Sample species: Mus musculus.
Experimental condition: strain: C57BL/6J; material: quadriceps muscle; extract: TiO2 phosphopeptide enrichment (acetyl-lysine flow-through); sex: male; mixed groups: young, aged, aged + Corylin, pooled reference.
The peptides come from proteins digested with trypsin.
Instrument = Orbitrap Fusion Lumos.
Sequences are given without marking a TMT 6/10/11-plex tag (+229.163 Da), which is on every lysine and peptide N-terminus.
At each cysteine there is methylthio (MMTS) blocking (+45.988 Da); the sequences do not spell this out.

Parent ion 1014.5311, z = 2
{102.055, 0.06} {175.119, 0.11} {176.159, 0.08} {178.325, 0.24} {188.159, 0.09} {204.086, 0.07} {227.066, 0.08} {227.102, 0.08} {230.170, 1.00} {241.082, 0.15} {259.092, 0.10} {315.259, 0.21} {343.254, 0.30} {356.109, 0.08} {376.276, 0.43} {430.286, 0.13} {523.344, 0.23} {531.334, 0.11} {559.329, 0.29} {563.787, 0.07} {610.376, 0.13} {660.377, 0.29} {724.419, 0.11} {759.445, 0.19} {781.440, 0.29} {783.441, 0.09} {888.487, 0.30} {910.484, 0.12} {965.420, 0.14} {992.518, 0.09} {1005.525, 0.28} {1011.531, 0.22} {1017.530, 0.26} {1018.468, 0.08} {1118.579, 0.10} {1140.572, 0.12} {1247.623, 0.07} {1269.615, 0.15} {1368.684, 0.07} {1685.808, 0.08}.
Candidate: LSETVEETEGNSFK
ID confidence: 99%
Other possibilities: none close
Molecular formula: C82[13C]8H144N18[15N]2O32; Calculated mass: 2027.0465 Da; Intensity explained: 82%; Cleavages seen: 13 of 13; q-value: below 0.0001; Protein: Titin (Ttn, A2ASS6); Protein positions: 9143-9156; Neutral mass: 2027.048 Da; Residues the ladder does not order: none
Labelled peaks: immonium E (102.055) | tag ion (230.170) | internal EE-18 (241.082) | internal EE (259.092) | a1 (315.259) | b1 (343.254) | y1 (376.276) | b2 (430.286) | y2 (523.344) | a3 (531.334) | b3 (559.329) | y3 (610.376) | b4 (660.377) | y4 (724.419) | b5 (759.445) | y5 (781.440) | b6 (888.487) | y6 (910.484) | precursor-18(2+) (1005.525) | y7 (1011.531) | b7 (1017.530) | b8 (1118.579) | y8 (1140.572) | b9 (1247.623) | y9 (1269.615) | y10 (1368.684) | y13 (1685.808)